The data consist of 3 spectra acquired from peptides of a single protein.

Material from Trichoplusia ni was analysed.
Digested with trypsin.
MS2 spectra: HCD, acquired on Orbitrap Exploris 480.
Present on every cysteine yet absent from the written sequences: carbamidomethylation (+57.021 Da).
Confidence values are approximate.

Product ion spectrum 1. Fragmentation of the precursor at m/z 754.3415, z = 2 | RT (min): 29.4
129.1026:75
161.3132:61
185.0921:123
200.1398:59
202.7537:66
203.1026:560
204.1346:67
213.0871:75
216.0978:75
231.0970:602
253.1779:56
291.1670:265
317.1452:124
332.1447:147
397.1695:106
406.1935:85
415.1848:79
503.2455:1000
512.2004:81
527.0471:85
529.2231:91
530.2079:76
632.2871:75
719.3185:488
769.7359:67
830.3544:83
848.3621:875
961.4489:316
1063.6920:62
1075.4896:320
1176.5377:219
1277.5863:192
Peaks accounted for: 204.1346 is y2 | 291.1670 is y3 | 406.1935 is y4 | 503.2455 is y5 | 632.2871 is y6 | 719.3185 is y7 | 848.3621 is y8 | 961.4489 is y9 | 1075.4896 is y10 | 1176.5377 is y11 | 1277.5863 is y12 | 231.0970 is b2 | 332.1447 is b3 | 129.1026 is y1-H2O | 830.3544 is y8-H2O | 213.0871 is b2-H2O | 415.1848 is b4-H2O | 529.2231 is b5-H2O | 530.2079 is b5-NH3 | 203.1026 is a2 | 216.0978 is int TN | 317.1452 is int TTN
Top candidate: TETTNIESEPDSGK (confidence 0.99)

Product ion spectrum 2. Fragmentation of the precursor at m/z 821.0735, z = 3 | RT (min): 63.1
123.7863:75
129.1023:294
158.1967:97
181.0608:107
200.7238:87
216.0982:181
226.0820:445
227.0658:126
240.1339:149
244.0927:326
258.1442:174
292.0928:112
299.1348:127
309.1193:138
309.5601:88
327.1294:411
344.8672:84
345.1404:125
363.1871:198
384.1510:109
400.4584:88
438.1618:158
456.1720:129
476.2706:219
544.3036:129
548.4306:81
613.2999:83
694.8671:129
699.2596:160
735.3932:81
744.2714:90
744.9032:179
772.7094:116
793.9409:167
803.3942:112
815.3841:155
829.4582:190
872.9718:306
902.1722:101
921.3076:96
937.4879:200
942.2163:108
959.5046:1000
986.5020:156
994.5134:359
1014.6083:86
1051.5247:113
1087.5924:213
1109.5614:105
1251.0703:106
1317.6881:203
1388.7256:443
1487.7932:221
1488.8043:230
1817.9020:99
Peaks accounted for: 363.1871 is y3 | 476.2706 is y4 | 959.5046 is y9 | 1087.5924 is y10 | 544.3036 is y10++ | 1317.6881 is y12 | 1388.7256 is y13 | 694.8671 is y13++ | 1487.7932 is y14 | 793.9409 is y15++ | 829.4582 is y16++ | 872.9718 is y17++ | 937.4879 is y18++ | 994.5134 is y19++ | 1109.5614 is y21++ | 244.0927 is b2 | 345.1404 is b3 | 129.1023 is y1-H2O | 258.1442 is y2-H2O | 735.3932 is y14-H2O++ | 226.0820 is b2-H2O | 227.0658 is b2-NH3 | 327.1294 is b3-H2O | 456.1720 is b4-H2O | 699.2596 is b6-H2O | 216.0982 is a2 | 1488.8043 is y14 13C
Top candidate: ENTENESAVVATEKPAESVLSEK (confidence 0.99)

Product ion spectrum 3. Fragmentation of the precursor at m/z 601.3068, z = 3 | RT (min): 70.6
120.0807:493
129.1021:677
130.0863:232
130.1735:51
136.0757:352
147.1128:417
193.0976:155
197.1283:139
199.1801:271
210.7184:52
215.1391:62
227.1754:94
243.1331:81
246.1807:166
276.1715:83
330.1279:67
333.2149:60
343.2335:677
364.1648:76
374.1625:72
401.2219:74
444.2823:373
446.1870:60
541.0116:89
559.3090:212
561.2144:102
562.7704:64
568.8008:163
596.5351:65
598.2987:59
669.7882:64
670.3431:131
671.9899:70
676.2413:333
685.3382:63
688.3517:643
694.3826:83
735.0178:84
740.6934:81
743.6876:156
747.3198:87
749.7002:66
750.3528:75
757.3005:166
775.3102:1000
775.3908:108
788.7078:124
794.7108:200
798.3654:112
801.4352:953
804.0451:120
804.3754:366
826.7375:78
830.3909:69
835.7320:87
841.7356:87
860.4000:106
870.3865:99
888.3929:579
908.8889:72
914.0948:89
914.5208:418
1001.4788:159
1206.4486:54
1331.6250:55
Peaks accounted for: 147.1128 is y1 | 246.1807 is y2 | 343.2335 is y3 | 444.2823 is y4 | 559.3090 is y5 | 688.3517 is y6 | 801.4352 is y7 | 401.2219 is y7++ | 914.5208 is y8 | 446.1870 is b4 | 561.2144 is b5 | 676.2413 is b6 | 775.3102 is b7 | 888.3929 is b8 | 1001.4788 is b9 | 129.1021 is y1-H2O | 130.0863 is y1-NH3 | 670.3431 is y6-H2O | 757.3005 is b7-H2O | 870.3865 is b8-H2O | 747.3198 is a7 | 860.4000 is a8 | 197.1283 is int PV | 199.1801 is int II-CO | 215.1391 is int IE-CO | 227.1754 is int II | 243.1331 is int IE | 330.1279 is int DDV
Top candidate: SDDKDDVIIIEDTPVK (confidence 0.99)

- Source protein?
  Titin homolog (LOC113500926, A0A7E5WB68).